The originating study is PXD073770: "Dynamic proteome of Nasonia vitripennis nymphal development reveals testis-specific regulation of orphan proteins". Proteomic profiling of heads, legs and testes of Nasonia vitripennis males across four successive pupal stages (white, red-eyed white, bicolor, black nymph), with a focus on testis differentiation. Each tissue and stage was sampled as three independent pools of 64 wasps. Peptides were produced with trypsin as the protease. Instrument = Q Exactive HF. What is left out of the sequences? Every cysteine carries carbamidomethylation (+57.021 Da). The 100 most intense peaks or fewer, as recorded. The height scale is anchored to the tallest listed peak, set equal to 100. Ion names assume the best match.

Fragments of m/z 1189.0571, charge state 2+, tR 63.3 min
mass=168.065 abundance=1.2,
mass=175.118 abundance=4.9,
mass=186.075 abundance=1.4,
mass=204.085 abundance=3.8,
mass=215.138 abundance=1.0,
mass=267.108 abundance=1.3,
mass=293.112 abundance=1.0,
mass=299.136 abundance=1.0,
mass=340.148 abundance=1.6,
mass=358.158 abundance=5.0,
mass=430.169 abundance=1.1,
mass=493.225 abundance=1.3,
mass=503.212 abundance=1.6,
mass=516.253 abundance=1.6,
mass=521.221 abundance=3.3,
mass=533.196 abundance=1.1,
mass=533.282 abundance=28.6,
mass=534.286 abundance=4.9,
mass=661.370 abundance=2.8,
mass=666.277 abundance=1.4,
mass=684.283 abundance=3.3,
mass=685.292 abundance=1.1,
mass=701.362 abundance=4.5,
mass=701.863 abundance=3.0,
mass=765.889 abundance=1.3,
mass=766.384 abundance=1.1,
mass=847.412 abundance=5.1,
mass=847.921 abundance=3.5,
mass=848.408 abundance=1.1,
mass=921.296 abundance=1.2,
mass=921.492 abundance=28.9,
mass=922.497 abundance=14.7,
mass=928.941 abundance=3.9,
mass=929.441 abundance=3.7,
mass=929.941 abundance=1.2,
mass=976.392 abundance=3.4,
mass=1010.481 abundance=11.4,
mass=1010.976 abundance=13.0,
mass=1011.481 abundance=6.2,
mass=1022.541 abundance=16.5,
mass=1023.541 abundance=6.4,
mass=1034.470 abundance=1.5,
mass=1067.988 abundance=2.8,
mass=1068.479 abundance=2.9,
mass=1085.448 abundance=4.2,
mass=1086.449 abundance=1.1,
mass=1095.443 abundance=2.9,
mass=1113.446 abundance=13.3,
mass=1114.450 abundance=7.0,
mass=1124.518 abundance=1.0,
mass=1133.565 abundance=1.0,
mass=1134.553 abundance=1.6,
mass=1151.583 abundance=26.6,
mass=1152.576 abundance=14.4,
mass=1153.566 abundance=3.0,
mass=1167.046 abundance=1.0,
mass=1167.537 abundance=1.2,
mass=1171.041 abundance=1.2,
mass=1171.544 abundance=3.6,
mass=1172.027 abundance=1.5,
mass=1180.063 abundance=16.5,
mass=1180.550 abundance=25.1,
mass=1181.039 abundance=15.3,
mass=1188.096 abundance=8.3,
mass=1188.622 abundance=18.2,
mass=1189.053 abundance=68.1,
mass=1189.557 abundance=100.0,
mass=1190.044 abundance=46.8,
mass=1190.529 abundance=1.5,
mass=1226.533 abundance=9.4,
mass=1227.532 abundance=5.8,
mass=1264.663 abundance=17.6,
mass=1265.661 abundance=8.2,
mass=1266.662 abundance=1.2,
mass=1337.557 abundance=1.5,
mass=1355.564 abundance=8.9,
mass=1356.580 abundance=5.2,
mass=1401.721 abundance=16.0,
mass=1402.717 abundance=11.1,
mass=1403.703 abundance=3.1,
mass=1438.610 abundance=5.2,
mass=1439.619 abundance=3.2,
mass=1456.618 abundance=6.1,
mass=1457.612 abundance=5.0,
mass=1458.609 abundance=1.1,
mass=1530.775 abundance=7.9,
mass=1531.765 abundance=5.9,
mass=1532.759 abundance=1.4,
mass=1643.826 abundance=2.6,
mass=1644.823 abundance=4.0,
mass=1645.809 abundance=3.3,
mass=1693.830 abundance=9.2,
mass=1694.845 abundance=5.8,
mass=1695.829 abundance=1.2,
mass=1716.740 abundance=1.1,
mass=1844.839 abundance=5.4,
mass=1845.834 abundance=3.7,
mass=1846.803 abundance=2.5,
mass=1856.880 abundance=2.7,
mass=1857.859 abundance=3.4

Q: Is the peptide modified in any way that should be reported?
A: Nope.

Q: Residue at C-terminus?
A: R, that is, arginine.

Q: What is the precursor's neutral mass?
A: (m/z − 1.00728) × 2 = 2376.100 Da.

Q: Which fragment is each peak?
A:
y1: 175.118
a2: 215.138
EH internal: 267.108
YE internal: 293.112
b3-H2O: 340.148
b3: 358.158
YEH internal: 430.169
a4: 493.225
b4-H2O: 503.212
y4-NH3: 516.253
b4: 521.221
y4: 533.282
y4 isotope: 534.286
y5: 661.370
b5-H2O: 666.277
b5: 684.283
b5 isotope: 685.292
y11²⁺: 701.362
y11²⁺ isotope: 701.863
y12²⁺: 765.889
y12²⁺ isotope: 766.384
y13²⁺: 847.412
y13²⁺ isotope: 847.921
y7: 921.492
y7 isotope: 922.497
y14²⁺: 928.941
y14²⁺ isotope: 929.441
y14²⁺ 2nd isotope: 929.941
b7: 976.392
y15²⁺: 1010.481
y15²⁺ isotope: 1010.976
y15²⁺ 2nd isotope: 1011.481
y8: 1022.541
y8 isotope: 1023.541
y16²⁺: 1067.988
a8: 1085.448
a8 isotope: 1086.449
b8-H2O: 1095.443
b8: 1113.446
b8 isotope: 1114.450
y17²⁺: 1124.518
y9-H2O: 1133.565
y9-NH3: 1134.553
y9: 1151.583
prec-H2O²⁺: 1180.063
prec-NH3²⁺: 1180.550
prec²⁺: 1189.053
prec²⁺ isotope: 1189.557
b9: 1226.533
b9 isotope: 1227.532
y10: 1264.663
y10 isotope: 1265.661
y10 2nd isotope: 1266.662
b10-H2O: 1337.557
b10: 1355.564
y11: 1401.721
y11 isotope: 1402.717
b11-H2O: 1438.610
b11-H2O isotope: 1439.619
b11: 1456.618
b11 isotope: 1457.612
b11 2nd isotope: 1458.609
y12: 1530.775
y12 isotope: 1531.765
y12 2nd isotope: 1532.759
y13: 1693.830
y13 isotope: 1694.845
b13: 1716.740
b14: 1844.839
b14 isotope: 1845.834
y14: 1856.880

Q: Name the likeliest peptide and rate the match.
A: {"ELDYYYEHIETPYKPNFR": 0.99}

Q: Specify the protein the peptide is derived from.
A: Uncharacterized protein (A0A7M7G0T6), residues 291 to 308.

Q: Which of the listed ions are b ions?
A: b3, b4, b5, b7, b8, b9, b10, b11, b13 and b14.

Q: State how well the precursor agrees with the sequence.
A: The theoretical value, m/z 1189.0604, yields a relative error of -2.8 ppm.